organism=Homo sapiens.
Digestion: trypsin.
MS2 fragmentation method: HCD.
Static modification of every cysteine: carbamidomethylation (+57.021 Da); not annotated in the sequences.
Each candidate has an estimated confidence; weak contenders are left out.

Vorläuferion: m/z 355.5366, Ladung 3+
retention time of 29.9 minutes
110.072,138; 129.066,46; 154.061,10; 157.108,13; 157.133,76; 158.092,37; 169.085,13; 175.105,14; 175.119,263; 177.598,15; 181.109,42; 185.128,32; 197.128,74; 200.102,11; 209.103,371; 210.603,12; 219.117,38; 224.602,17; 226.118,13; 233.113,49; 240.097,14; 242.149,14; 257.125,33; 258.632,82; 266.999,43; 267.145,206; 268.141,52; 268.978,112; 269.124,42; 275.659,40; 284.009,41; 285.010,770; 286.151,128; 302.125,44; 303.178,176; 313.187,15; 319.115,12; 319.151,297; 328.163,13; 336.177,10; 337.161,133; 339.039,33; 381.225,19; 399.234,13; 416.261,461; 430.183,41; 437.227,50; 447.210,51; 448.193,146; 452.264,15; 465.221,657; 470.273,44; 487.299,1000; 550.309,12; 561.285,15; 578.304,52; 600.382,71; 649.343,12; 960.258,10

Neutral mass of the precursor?
Multiplying (m/z − 1.00728) by 3 gives a neutral mass of 1063.588 Da.

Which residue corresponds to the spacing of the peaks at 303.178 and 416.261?
Measured gap 113.083 versus residue mass 113.084: a match to leucine or isoleucine (L/I).

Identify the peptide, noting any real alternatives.
HAQQIALQR
How sure: 99%

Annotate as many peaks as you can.
487.299 -> y4, 465.221 -> b4, 416.261 -> y3, 209.103 -> b2, 319.151 -> b3-H2O, 175.119 -> y1, 303.178 -> y2, 448.193 -> b4-NH3, 110.072 -> imm(H), 337.161 -> b3, 286.151 -> y2-NH3, 157.133 -> IA-CO internal, 600.382 -> y5, 578.304 -> b5, 447.210 -> b4-H2O, 437.227 -> a4, 233.113 -> b4 2+, 470.273 -> y4-NH3, 181.109 -> a2, 158.092 -> y1-NH3, 257.125 -> QQ internal, 185.128 -> IA internal, 224.602 -> b4-NH3 2+, 313.187 -> QIA internal, 242.149 -> QI internal, 399.234 -> y3-NH3, 169.085 -> b3 2+, 328.163 -> AQQ internal, 157.108 -> y1-H2O, 550.309 -> a5, 649.343 -> b6, 200.102 -> AQ internal

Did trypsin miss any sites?
No site was missed.